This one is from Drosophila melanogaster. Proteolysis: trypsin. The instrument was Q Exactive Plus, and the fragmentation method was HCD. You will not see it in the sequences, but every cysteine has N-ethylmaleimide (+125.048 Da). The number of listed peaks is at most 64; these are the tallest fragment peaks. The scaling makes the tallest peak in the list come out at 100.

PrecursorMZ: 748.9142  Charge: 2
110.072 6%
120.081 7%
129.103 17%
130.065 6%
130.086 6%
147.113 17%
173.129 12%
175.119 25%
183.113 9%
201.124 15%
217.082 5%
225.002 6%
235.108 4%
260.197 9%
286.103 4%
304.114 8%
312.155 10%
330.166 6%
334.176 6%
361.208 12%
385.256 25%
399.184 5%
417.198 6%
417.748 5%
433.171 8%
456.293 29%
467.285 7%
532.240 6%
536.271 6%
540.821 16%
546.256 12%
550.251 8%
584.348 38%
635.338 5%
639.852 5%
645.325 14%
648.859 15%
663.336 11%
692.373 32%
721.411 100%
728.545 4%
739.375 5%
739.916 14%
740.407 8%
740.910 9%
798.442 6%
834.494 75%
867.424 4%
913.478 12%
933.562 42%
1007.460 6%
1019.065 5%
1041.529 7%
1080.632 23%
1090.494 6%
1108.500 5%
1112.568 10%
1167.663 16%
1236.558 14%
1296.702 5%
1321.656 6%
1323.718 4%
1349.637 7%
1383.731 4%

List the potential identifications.
1. LSESFVIHQAPIR (prob. 99%)

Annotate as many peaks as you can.
| m/z | ion |
|---|---|
| 110.072 | immonium H |
| 120.081 | immonium F |
| 173.129 | a2 |
| 175.119 | y1 |
| 183.113 | b2-H2O |
| 201.124 | b2 |
| 217.082 | int. SE |
| 235.108 | int. SF |
| 286.103 | int. SES-H2O |
| 304.114 | int. SES |
| 312.155 | b3-H2O |
| 330.166 | b3 |
| 334.176 | int. SFV |
| 361.208 | y6++ |
| 385.256 | y3 |
| 399.184 | b4-H2O |
| 417.198 | b4 |
| 417.748 | y7++ |
| 456.293 | y4 |
| 467.285 | y8++ |
| 540.821 | y9++ |
| 546.256 | b5-H2O |
| 584.348 | y5 |
| 635.338 | a6 |
| 639.852 | y11-H2O++ |
| 645.325 | b6-H2O |
| 648.859 | y11++ |
| 663.336 | b6 |
| 692.373 | y12++ |
| 721.411 | y6 |
| 739.916 | parent-H2O++ |
| 740.407 | parent-NH3++ |
| 740.910 | parent-NH3++ isotope |
| 834.494 | y7 |
| 913.478 | b8 |
| 933.562 | y8 |
| 1041.529 | b9 |
| 1080.632 | y9 |
| 1112.568 | b10 |
| 1167.663 | y10 |
| 1296.702 | y11 |
| 1383.731 | y12 |

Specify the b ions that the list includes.
b2, b3, b4, b6, b8, b9 and b10.